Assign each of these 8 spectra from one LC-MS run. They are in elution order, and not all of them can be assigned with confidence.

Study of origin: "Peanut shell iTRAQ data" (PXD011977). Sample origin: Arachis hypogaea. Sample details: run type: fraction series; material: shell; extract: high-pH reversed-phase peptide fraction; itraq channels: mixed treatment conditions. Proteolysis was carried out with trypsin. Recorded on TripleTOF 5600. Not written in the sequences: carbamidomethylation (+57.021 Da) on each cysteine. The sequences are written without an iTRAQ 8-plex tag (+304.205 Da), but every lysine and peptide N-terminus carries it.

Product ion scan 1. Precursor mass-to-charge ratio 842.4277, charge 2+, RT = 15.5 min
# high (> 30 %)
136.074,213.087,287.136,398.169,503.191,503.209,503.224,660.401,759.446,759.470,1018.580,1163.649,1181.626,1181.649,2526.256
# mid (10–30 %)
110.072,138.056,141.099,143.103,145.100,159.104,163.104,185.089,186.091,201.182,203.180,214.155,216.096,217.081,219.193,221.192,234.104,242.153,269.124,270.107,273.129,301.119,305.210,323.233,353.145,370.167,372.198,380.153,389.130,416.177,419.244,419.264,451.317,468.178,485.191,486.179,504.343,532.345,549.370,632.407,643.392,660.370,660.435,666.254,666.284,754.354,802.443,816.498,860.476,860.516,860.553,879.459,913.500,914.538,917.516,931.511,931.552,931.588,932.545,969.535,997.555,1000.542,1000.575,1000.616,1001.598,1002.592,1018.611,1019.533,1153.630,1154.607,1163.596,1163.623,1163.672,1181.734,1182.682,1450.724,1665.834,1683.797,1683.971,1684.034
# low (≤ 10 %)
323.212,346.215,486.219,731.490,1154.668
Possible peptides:
* NLQVTASYPDGQS [99%]
Modifications: only the fixed ones; Calculated monoisotopic mass: 1682.8418 Da; Mass error: -0.6 ppm; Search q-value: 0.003
Ion assignments: y5 (503.209) | int(PDGQ) (398.169) | b3 (660.401) | b8-H2O (1163.649) | b4 (759.470) | b8 (1181.649) | Y immonium (136.074) | b7 (1018.580) | b1 (419.264) | y5-NH3 (486.179) | b2 (532.345) | int(PDG) (270.107) | y2-NH3 (217.081) | b7-H2O (1000.575) | b6 (931.552) | a2 (504.343) | b5 (860.516) | y6 (666.284) | y4-NH3 (389.130) | y5-H2O (485.191) | y2-H2O (216.096) | b6-NH3 (914.538) | a3 (632.407) | y2 (234.104) | b11 (1450.724)

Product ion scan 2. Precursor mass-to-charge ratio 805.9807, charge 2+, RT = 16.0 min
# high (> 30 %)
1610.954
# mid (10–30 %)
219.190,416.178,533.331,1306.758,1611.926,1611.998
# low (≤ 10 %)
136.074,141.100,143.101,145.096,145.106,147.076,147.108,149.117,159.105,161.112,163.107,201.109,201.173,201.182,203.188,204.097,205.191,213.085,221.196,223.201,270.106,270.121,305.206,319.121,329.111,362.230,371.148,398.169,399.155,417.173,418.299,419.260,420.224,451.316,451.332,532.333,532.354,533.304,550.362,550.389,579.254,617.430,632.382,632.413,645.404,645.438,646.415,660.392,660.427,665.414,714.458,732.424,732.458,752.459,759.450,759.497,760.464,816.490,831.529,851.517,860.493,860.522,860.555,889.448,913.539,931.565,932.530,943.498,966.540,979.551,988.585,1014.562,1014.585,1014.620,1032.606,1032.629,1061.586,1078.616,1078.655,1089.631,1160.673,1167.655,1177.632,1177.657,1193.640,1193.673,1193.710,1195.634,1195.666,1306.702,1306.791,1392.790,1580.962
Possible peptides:
* LN[Deamidated]VQVSDVK [90%]
Modifications: deamidation on N2; Calculated monoisotopic mass: 1609.9500 Da; Mass error: -2.0 ppm; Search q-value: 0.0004
Ion assignments: b2 (533.331) | b1 (418.299) | y7 (1078.655) | y1 (451.316) | b7 (1061.586) | y2 (550.389) | y8 (1193.673) | b4 (760.464) | b8 (1160.673) | y5 (851.517) | b3 (632.382) | y4 (752.459) | a4 (732.458) | y3 (665.414)

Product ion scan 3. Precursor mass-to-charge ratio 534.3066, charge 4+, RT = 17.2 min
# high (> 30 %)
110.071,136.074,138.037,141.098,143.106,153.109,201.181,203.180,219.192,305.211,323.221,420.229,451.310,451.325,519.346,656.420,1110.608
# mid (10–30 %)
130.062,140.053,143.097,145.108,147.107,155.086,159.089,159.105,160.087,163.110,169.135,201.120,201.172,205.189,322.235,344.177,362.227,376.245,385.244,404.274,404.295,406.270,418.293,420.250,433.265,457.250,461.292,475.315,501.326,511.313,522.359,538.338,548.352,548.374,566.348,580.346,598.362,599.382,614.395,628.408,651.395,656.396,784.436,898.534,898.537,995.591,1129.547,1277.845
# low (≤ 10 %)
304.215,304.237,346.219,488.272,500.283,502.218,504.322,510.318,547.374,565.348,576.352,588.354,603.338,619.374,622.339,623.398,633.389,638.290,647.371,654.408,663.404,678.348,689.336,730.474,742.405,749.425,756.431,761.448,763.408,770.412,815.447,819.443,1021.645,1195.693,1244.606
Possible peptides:
* LTHIEPDISTAAEK via the M+1 peak [99%]
Modifications: only the fixed ones; Calculated monoisotopic mass: 2132.1939 Da; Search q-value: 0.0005
Ion assignments: H immonium (110.071) | y1 (451.325) | whole tag (305.211) | b7 (1110.608) | b2 (519.346) | b2-H2O (501.326) | b3 (656.396) | b5 (898.534) | b1 (418.293) | y3 (651.395) | b4-H2O 2+ (376.245) | a3 (628.408) | b6 (995.591) | b4 2+ (385.244) | y3-H2O (633.389) | b8-H2O 2+ (603.338)

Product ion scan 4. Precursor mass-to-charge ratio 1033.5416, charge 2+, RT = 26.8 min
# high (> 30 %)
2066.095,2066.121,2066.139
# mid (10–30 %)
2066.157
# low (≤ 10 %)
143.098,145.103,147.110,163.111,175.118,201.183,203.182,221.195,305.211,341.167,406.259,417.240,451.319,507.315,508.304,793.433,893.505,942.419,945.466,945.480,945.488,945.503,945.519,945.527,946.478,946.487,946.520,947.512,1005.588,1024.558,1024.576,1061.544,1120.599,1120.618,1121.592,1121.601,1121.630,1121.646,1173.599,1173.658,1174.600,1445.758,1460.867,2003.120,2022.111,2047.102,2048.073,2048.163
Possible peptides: unidentified

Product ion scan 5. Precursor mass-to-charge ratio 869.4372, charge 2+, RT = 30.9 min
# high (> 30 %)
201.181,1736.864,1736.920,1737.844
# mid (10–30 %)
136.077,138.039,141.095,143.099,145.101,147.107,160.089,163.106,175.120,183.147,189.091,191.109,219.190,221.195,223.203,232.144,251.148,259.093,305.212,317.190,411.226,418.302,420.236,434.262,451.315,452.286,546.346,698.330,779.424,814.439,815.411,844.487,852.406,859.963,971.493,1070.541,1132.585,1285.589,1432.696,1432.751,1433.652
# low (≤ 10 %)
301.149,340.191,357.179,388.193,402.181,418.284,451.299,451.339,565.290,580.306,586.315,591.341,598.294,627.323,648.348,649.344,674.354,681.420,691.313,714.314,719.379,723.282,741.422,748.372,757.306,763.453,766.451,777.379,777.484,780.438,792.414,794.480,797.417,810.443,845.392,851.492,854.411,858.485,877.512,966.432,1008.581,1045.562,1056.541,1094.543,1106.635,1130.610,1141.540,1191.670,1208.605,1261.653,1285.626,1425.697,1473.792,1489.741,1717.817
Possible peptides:
* FGSLLASCSYDGR via the M+1 peak [55%]
* anything else [45%]
Ion assignments: precursor (1736.864) | y2 (232.144) | y12 (1285.589) | b1 (452.286) | Y immonium (136.077) | y1 (175.120) | y10 (1141.540) | y6 (757.306)

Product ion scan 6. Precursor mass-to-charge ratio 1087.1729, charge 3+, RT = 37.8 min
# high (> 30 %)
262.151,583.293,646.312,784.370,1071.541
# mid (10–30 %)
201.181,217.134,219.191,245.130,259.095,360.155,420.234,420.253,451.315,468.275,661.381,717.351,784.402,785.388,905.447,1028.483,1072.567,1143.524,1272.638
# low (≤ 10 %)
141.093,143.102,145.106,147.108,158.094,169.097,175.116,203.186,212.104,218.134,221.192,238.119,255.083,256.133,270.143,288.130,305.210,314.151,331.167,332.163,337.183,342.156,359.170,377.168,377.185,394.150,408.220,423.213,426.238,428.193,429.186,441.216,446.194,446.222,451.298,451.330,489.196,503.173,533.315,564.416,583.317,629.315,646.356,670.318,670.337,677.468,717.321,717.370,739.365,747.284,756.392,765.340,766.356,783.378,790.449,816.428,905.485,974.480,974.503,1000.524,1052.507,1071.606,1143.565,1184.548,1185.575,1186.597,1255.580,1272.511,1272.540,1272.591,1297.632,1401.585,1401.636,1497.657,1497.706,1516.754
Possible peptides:
* YDSNPFDEEEVNPFSNPGTVAPATN[Deamidated]SR [98%]
Modifications: deamidation on N25; Calculated monoisotopic mass: 3258.4896 Da; Mass error: +2.2 ppm; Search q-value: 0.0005
Ion assignments: y2 (262.151) | b4 (784.370) | y11 (1071.541) | y6 (646.312) | b2 (583.293) | b7 (1143.524) | y3-NH3 (360.155) | b1 (468.275) | y7 (717.351) | int(PF) (245.130) | b6 (1028.483) | int(PF-CO) (217.134) | y13 (1272.638) | y3-H2O (359.170) | b4-H2O (766.356) | b9 (1401.636) | whole tag (305.210) | y10 (974.480) | int(PFDEEE) (747.284) | b8 (1272.591) | y1 (175.116) | y8 (816.428) | b3 (670.337) | int(AP) (169.097) | y12 (1185.575) | int(PFDE) (489.196) | int(PAT) (270.143) | y15 (1516.754) | int(NP) (212.104) | y1-NH3 (158.094) | y13-NH3 (1255.580)

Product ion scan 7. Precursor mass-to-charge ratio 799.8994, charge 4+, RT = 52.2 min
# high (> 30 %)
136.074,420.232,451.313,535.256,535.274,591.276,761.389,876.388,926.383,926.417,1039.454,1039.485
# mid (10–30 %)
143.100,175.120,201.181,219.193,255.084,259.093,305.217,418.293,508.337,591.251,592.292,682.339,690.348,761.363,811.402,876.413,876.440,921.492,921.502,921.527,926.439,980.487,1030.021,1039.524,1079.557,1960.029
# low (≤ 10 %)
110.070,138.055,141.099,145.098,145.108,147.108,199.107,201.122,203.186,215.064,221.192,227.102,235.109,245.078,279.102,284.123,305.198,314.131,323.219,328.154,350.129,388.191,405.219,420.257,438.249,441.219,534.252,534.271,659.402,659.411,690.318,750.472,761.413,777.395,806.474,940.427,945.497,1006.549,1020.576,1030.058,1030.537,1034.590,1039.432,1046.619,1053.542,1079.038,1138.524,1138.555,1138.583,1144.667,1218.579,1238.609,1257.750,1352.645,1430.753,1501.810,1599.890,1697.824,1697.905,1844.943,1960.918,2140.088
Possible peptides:
* DN[Deamidated]FEDLPEKFDVVYDAVGETER [99%]
Modifications: deamidation on N2; Calculated monoisotopic mass: 3195.5709 Da; Mass error: -0.8 ppm; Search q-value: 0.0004
Ion assignments: y5 (591.276) | b6 (1039.485) | b5 (926.417) | y9 (1039.454) | b1 (420.232) | y7 (761.389) | Y immonium (136.074) | b2 (535.274) | b13 2+ (1079.557) | y6 (690.348) | y8 (876.413) | y1 (175.120) | b3 (682.339) | y21 3+ (926.439) | b12 2+ (1030.021) | int(PEKFD) (921.502) | b11 2+ (980.487) | int(PEK) (659.402) | b9 (1697.905) | int(PEKFDV) (1020.576) | y12 (1352.645) | y10 (1138.524) | y4 (534.252) | int(PE) (227.102) | b13-H2O (2140.088) | int(PEKF) (806.474) | b10 (1844.943) | int(ED) (245.078) | int(PE-CO) (199.107)

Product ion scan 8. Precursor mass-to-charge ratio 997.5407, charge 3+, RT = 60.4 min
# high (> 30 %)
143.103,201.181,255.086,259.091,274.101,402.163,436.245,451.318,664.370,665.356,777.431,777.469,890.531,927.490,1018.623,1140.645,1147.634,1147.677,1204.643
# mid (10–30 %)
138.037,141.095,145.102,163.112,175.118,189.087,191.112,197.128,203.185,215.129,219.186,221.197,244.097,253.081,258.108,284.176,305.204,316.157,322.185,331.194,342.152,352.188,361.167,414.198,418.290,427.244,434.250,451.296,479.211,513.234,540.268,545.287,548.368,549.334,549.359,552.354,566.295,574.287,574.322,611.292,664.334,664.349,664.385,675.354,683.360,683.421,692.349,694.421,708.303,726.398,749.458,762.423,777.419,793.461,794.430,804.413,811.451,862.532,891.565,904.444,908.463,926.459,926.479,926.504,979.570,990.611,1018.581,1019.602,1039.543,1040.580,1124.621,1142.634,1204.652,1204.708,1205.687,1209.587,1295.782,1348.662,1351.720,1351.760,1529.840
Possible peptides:
* MLDLLQEGFSEGLITIN[Deamidated]QMTK [80%]
* MLDLLQEGFSEGLITINQMTK via the M+1 peak [10%]
Deamidation and a 13C precursor both add about 1 Da.
Ion assignments for the leading candidate: b5 (890.531) | b3 (664.370) | y1 (451.318) | b1 (436.245) | y7 (1140.645) | b7 (1147.634) | b8 (1204.652) | b9 (1351.720) | y4 (811.451) | y5 (926.504) | a5 (862.532) | b2 (549.334) | b6 (1018.581) | y4-H2O (793.461) | y4-NH3 (794.430)